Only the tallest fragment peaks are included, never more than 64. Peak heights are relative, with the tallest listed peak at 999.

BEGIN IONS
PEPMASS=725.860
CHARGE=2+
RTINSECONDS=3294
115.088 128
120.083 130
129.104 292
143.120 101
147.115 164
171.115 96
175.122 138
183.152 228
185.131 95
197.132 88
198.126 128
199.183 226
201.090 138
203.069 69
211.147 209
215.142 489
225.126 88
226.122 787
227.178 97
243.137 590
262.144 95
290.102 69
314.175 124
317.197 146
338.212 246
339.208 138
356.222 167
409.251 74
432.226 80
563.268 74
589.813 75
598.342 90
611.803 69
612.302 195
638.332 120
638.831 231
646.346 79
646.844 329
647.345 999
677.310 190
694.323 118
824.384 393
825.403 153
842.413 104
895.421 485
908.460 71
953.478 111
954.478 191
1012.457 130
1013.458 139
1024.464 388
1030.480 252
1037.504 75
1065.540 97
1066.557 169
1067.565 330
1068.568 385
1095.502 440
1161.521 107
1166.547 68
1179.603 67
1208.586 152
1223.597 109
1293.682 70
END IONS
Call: ELLAEAFNMDAAR
Assignment confidence: probable
Modified residues: none | Theoretical neutral mass: 1449.6922 Da | Backbone bonds with an ion: 10 of 12 | From protein: Nitroreductase family protein (RAK27_01515, A0AAW9K0M6) | Position in protein: 167-179 | Protein's organism: Carnobacterium maltaromaticum | Neutral mass: 1449.705 Da
Identified fragments: 175.122 y1 | 317.197 y3 | 432.226 y4 | 563.268 y5 | 677.310 y6 | 824.384 y7 | 895.421 y8 | 1024.464 y9 | 1095.502 y10 | 1208.586 y11 | 243.137 b2 | 356.222 b3 | 225.126 b2-H2O | 338.212 b3-H2O | 409.251 b4-H2O | 215.142 a2 | 314.175 int(LAE) | 120.083 imm. F

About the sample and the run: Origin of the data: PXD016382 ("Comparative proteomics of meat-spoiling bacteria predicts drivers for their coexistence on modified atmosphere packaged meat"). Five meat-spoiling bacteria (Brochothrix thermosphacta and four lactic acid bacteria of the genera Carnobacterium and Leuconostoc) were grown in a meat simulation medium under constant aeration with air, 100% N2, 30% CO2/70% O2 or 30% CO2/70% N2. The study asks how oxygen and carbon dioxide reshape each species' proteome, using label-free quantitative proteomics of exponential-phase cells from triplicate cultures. Sample details: material: bacterial cells; medium: meat simulation medium; time: exponential growth phase. Proteins were proteolysed with trypsin. Instrument = Q Exactive HF-X; fragmentation = HCD.